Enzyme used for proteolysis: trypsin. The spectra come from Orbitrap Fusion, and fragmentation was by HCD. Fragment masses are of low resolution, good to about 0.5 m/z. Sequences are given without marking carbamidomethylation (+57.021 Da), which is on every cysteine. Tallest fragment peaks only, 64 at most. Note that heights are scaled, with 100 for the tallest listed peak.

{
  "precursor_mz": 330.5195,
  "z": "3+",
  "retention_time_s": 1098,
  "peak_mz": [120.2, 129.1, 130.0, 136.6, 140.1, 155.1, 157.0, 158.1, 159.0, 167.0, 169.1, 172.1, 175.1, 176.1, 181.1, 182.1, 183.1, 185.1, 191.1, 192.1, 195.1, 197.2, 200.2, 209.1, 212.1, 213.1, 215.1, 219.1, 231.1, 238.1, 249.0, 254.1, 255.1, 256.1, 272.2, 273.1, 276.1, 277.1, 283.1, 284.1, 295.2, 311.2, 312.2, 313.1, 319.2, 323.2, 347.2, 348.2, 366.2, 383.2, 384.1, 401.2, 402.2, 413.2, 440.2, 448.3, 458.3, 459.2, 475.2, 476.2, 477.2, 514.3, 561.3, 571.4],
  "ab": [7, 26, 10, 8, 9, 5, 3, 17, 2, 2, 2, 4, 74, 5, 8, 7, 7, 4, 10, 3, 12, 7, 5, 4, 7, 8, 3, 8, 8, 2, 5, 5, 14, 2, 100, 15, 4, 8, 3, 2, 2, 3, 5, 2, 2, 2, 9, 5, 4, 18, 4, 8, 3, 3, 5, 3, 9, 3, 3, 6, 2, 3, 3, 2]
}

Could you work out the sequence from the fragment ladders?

The precursor has m/z 330.5195 and charge 3+, which gives a neutral mass of 988.537 Da.

Starting from water plus a proton (19.018), the y series reads from the C-terminus:
y1 175.1: +156.1 = R
y2 272.2: +97.1 = P
y3 401.2: +129.0 = E
y4 514.3: +113.1 = L/I
Interval from the last y ion to the full peptide (MH+): 475.2 = unidentified residues

The b ladder begins at 1.007 (a proton) and is read from the N-terminus:
b2 200.2: +199.2 = a gap that could be A + K/Q
b3 347.2: +147.0 = F
b4 476.2: +129.0 = E

Partial sequence: [199.2]FELEPR. Mass does not tell L from I, so L stands for either.

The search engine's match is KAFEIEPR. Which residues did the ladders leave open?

199.2 = KA (calculated 199.132)
Peptide mass: 988.534 Da (calculated).

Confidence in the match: 0.99
Peaks accounted for:
  175.1 y(1)
  272.2 y(2)
  136.6 y(2)++
  401.2 y(3)
  514.3 y(4)
  200.2 b(2)
  347.2 b(3)
  476.2 b(4)
  158.1 y(1)-NH3
  255.1 y(2)-NH3
  383.2 y(3)-H2O
  458.3 b(4)-H2O
  172.1 a(2)
  319.2 a(3)
  120.2 imm. F
  402.2 y(3) iso1
  459.2 b(4)-H2O iso1
  477.2 b(4) iso1